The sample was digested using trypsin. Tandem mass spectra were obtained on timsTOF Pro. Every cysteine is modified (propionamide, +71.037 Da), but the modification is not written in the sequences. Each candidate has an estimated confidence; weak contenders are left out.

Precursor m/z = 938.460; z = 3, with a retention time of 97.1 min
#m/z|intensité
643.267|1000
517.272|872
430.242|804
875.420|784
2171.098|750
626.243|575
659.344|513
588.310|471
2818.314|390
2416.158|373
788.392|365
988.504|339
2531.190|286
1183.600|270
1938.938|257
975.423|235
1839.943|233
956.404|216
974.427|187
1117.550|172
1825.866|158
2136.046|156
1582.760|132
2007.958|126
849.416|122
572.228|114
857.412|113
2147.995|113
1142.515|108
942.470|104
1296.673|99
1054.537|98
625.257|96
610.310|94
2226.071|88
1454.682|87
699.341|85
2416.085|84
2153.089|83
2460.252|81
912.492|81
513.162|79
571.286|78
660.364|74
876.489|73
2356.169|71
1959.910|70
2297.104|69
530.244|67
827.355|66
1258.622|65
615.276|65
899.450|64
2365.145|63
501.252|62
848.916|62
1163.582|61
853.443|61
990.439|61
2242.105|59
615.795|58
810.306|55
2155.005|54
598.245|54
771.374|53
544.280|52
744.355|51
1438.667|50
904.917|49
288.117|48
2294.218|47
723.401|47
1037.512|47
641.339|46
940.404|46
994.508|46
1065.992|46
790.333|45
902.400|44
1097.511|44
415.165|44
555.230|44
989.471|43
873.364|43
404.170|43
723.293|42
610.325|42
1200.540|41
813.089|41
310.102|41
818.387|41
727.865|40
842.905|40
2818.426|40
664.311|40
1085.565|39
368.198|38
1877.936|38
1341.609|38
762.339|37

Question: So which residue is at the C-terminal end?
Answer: Arginine [R].

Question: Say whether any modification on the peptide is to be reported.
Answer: No, nothing to report.

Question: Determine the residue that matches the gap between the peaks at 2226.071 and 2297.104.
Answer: With a residue mass of 71.037, alanine (A) matches the gap of 71.033.

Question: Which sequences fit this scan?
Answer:
1) DLNDNAPSFPAAQIELEISEAASPGTR | very high, 99%

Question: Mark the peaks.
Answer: int(SEA) at 288.117 | y4 at 430.242 | y5 at 517.272 | y6-NH3 at 571.286 | b5 at 572.228 | y6 at 588.310 | a6 at 615.276 | b6-H2O at 625.257 | b6-NH3 at 626.243 | y7-H2O at 641.339 | b6 at 643.267 | y7 at 659.344 | b7-NH3 at 723.293 | y14-H2O++ at 727.865 | y8-NH3 at 771.374 | y8 at 788.392 | b8 at 827.355 | y9-H2O at 857.412 | y9 at 875.420 | b9-H2O at 956.404 | b9 at 974.427 | y10 at 988.504 | y20++ at 1037.512 | y11 at 1117.550 | b11 at 1142.515 | b13 at 1341.609 | b14 at 1454.682 | b17 at 1825.866 | y18 at 1839.943 | b18 at 1938.938 | b19-H2O at 2007.958 | y21-H2O at 2153.089 | b20 at 2155.005 | y21 at 2171.098 | b21 at 2226.071 | y22 at 2242.105 | b22 at 2297.104 | y23 at 2356.169

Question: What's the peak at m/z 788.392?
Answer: m/z 788.392 = y8; the last 8 residues (EAASPGTR), charge 1+.

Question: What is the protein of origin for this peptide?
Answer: Protocadherin-19 (PCDH19, Q8TAB3), residues 121 to 147.

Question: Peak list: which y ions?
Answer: y4, y5, y6, y7, y8, y9, y10, y11, y18, y20, y21, y22 and y23.

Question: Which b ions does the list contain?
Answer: b5, b6, b8, b9, b11, b13, b14, b17, b18, b20, b21 and b22.